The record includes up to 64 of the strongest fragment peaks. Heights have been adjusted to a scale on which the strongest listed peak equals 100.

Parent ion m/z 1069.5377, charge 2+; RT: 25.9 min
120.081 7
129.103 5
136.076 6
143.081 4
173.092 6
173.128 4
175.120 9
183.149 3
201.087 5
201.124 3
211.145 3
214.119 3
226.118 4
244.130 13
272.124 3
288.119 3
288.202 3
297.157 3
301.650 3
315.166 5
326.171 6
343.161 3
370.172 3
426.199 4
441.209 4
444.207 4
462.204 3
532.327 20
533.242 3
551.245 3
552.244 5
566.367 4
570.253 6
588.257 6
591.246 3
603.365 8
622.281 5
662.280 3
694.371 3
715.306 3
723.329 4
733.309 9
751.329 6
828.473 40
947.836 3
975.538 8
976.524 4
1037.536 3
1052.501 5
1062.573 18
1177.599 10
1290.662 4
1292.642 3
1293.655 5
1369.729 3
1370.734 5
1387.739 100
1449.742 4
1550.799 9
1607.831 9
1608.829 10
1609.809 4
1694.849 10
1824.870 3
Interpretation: TAAAESGYPLDSFPGAAPFLR
Certainty: very high
Other candidates: none
Formula: C98H144N24O30
Intensity explained: 80%
Bonds covered: 15 of 20
Assigned peaks:
mz,ion
1387.74,y13
828.47,y8
532.33,y4
1062.57,y10
244.13,b3
1608.83,y15 13C
1694.85,y16
1177.60,y11
175.12,y1
733.31,b8-H2O
1607.83,y15
1550.80,y14
603.37,y5
975.54,y9
120.08,imm F
173.09,b2
588.26,b7
751.33,b8
326.17,internal PLD
570.25,b7-H2O
136.08,imm Y
315.17,b4
201.09,internal AE
444.21,b5
426.20,b5-H2O
143.08,internal AA
723.33,a8
226.12,b3-H2O
343.16,internal AAAE
211.15,internal PL
272.12,internal AAE
694.37,y13²⁺
183.15,internal PL-CO
1369.73,y13-H2O
288.20,y2
214.12,internal AAA
297.16,b4-H2O
288.12,internal AES

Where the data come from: Protease used: trypsin. Fragmentation by HCD; spectra measured on Q Exactive HF.